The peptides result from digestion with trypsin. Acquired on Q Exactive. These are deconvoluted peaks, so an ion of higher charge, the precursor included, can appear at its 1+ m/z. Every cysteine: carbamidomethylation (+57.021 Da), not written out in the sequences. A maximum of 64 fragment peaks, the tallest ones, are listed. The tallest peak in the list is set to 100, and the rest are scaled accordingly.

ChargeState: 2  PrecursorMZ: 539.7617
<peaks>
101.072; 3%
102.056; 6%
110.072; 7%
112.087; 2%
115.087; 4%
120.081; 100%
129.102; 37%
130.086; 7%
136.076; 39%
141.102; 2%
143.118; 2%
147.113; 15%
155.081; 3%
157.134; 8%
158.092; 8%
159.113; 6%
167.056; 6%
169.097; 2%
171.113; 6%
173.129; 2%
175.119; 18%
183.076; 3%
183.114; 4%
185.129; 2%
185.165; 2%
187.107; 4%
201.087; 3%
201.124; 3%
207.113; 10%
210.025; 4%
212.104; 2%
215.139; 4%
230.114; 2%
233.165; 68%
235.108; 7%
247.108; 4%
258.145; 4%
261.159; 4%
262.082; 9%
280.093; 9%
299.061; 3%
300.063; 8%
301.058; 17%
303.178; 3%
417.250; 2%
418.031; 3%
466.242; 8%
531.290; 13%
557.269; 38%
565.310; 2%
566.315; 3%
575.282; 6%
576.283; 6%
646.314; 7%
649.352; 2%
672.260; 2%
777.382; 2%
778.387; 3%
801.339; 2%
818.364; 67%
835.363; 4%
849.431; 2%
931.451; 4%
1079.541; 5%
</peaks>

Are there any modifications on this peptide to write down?
None.

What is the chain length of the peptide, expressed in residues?
Number of residues: 10.

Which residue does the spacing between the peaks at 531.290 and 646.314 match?
The gap is 115.024, which matches aspartate (D), residue mass 115.027.

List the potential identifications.
FIGDDNGNVK
Est. probability: 99%
Could also be: n/a

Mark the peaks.
120.08 (imm(F)), 129.10 (y1-H2O), 130.09 (y1-NH3), 143.12 (int(IG-CO)), 147.11 (y1), 171.11 (int(IG)), 233.17 (a2), 261.16 (b2), 417.25 (y4), 531.29 (y5), 646.31 (y6), 801.34 (y8-NH3), 818.36 (y8), 931.45 (y9)

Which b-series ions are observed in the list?
b2.